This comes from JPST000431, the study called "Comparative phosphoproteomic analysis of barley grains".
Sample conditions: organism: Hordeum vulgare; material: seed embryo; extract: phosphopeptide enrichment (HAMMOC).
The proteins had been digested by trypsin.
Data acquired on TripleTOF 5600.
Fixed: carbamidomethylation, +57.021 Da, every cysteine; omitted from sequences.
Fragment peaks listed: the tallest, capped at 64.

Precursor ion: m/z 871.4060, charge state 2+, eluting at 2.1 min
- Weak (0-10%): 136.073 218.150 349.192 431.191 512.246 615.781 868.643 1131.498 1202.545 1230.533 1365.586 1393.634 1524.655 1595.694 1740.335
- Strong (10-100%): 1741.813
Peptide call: [+42.0106]-STAEATREENVYMAK 90%
Modified residues: acetylation on the N-terminus
Elemental formula: C72H116N20O28S
Theoretical neutral mass: 1740.7989 Da
Precursor error: -0.8 ppm
Share of listed intensity explained: 91%
Bonds covered: 5 of 14
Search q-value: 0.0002
Residues the ladder does not order: S1-N10
Peak identities:
136.07: immonium Y
218.15: y2
349.19: y3
512.25: y4
615.78: b11++
1131.50: b10
1393.63: b12
1524.66: b13
1595.69: b14
1741.81: prec